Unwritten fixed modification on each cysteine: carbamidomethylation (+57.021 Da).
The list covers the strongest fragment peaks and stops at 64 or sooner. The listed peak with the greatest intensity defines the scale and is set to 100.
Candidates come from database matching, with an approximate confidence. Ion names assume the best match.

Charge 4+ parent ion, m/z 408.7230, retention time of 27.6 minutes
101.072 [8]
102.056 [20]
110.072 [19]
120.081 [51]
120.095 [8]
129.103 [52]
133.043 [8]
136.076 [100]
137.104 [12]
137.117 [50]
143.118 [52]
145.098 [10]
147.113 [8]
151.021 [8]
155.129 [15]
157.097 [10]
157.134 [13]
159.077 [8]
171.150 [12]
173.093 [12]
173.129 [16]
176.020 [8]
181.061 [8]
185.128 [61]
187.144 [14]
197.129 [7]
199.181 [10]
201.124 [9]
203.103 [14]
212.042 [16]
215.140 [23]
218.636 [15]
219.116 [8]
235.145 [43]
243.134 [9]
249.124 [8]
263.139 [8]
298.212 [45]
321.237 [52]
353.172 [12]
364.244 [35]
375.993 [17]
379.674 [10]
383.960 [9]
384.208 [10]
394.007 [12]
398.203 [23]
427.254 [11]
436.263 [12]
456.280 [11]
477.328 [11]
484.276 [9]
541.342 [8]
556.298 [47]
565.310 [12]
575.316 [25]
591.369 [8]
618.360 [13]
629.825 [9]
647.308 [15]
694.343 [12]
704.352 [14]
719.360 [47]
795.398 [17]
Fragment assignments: 102.056 -> imm. E | 185.128 -> y1 | 218.636 -> y3^2+ | 321.237 -> y2 | 364.244 -> b4 | 398.203 -> y6^2+ | 436.263 -> y3 | 477.328 -> b5 | 565.310 -> y4 | 591.369 -> b6 | 694.343 -> y5 | 795.398 -> y6
Ranking: {"K(+8)GVAINM(ox)VTEEDK(+8)R(+10)": "99%"}
Formula: C48[13C]18H116N12[15N]8O24S
Calculated mass: 1630.8559 Da
Mass error: +4.3 ppm
Matched intensity: 22%
Backbone bonds with an ion: 9 of 13
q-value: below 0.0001
Measured neutral mass: 1630.863 Da

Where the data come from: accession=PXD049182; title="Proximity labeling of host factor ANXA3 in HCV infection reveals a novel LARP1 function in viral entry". The study looks for host proteins near annexin A3 (ANXA3) in hepatitis C virus-infected hepatoma cells, using BioID2 proximity labeling with SILAC quantification. ANXA3-BioID2 or BioID2-only cells, HCV-infected or uninfected, were biotin-labeled. Experimental condition: organism: Homo sapiens; hepatitis C virus; strain: Huh7.5; material: cell lysate streptavidin pull-down; extract: biotinylated proteins, streptavidin enrichment, in-gel trypsin digest. The enzyme used for digestion was trypsin. Fragmentation: HCD; instrument: Q Exactive.